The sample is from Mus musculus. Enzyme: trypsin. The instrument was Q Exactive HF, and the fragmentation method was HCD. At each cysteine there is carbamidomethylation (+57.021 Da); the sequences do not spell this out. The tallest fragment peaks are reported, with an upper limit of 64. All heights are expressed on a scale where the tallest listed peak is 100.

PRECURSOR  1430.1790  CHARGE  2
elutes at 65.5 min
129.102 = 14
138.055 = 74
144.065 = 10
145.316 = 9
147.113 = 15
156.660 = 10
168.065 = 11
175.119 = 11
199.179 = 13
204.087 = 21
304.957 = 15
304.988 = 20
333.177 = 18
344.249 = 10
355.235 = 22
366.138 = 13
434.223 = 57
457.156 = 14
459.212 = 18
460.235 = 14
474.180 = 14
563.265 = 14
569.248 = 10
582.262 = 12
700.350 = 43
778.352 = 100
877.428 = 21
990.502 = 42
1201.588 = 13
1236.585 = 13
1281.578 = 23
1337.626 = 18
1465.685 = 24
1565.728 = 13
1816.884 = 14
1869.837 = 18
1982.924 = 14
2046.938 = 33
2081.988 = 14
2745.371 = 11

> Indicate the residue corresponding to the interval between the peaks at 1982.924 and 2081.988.
Here the gap is 99.064, a match for valine (V) with its residue mass of 99.068.

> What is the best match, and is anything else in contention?
1. LIQSEEIN[+0.9840]DTHIQTMDLVSQETGEK	highly likely

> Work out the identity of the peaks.
129.102 -> y_1-H2O, 147.113 -> y_1, 199.179 -> a_2, 333.177 -> y_3, 355.235 -> b_3, 434.223 -> y_4, 459.212 -> int(SEEI), 474.180 -> int(QSEE), 563.265 -> y_5, 700.350 -> b_6, 778.352 -> y_7, 877.428 -> y_8, 990.502 -> y_9, 1236.585 -> y_11, 1281.578 -> b_11, 1337.626 -> y_12, 1465.685 -> y_13, 1816.884 -> y_16, 1869.837 -> b_16, 1982.924 -> b_17, 2046.938 -> y_18, 2081.988 -> b_18

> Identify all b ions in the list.
b3, b6, b11, b16, b17 and b18.

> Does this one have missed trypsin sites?
Zero.